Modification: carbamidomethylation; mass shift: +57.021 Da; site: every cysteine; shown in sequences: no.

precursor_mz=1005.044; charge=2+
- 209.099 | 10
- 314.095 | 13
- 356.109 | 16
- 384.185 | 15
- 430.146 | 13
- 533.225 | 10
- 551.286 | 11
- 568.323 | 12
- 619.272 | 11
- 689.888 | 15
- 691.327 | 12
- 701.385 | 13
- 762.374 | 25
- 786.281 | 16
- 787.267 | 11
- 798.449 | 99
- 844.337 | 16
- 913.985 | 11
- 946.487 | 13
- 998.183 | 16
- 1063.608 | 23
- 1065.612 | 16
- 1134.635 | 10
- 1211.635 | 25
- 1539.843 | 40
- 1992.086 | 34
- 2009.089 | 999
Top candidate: LAGLDYELAHKPGLVAGER (90%)
Calculated mass: 2008.0742 Da; Share of listed intensity explained: 83%; Bonds covered: 6 of 18; Protein: Signal peptide, CUB and EGF-like domain-containing protein 3 (SCUBE3, Q8IX30); Position in protein: 600-618; Species: Homo sapiens
Peak assignments: 2009.089 = parent | 798.449 = y_8 | 1539.843 = y_14 | 762.374 = b_7 | 1211.635 = b_11 | 1063.608 = y_10 | 701.385 = y_7 | 946.487 = b_9 | 1134.635 = y_11

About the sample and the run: Taxon: Homo sapiens. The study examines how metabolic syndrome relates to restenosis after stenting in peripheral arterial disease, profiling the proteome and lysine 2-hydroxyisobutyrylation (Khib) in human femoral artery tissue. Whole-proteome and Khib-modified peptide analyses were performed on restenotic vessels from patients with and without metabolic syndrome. The sample was digested using trypsin. Analysis was carried out on timsTOF Pro. Note that fragments of known charge are reported as if singly charged.